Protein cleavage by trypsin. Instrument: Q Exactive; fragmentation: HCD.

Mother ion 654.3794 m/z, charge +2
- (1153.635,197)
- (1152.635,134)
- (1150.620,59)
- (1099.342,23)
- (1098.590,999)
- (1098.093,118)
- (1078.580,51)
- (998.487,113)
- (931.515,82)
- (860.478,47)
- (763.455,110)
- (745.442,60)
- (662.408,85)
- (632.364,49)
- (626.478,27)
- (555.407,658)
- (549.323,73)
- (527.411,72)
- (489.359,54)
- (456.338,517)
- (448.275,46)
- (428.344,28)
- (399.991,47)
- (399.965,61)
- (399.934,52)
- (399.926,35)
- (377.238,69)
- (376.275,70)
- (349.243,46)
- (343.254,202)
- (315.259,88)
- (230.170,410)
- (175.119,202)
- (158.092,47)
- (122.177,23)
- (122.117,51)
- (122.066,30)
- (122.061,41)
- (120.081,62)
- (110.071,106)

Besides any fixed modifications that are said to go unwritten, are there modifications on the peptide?
Yes, it has a TMT 6/10/11-plex tag on the N-terminus.

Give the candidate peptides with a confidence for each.
1) [TMT6plex]-FATLTLQER	very strong, 99%

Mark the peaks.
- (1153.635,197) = n/a
- (1152.635,134) = n/a
- (1150.620,59) = n/a
- (1099.342,23) = n/a
- (1098.590,999) = n/a
- (1098.093,118) = n/a
- (1078.580,51) = n/a
- (998.487,113) = n/a
- (931.515,82) = y8
- (860.478,47) = y7
- (763.455,110) = b5
- (745.442,60) = b5-H2O
- (662.408,85) = b4
- (632.364,49) = n/a
- (626.478,27) = n/a
- (555.407,658) = n/a
- (549.323,73) = b3
- (527.411,72) = n/a
- (489.359,54) = n/a
- (456.338,517) = n/a
- (448.275,46) = b2
- (428.344,28) = n/a
- (399.991,47) = n/a
- (399.965,61) = n/a
- (399.934,52) = n/a
- (399.926,35) = n/a
- (377.238,69) = b1
- (376.275,70) = n/a
- (349.243,46) = a1
- (343.254,202) = n/a
- (315.259,88) = n/a
- (230.170,410) = whole tag
- (175.119,202) = y1
- (158.092,47) = y1-NH3
- (122.177,23) = n/a
- (122.117,51) = n/a
- (122.066,30) = n/a
- (122.061,41) = n/a
- (120.081,62) = F immonium
- (110.071,106) = n/a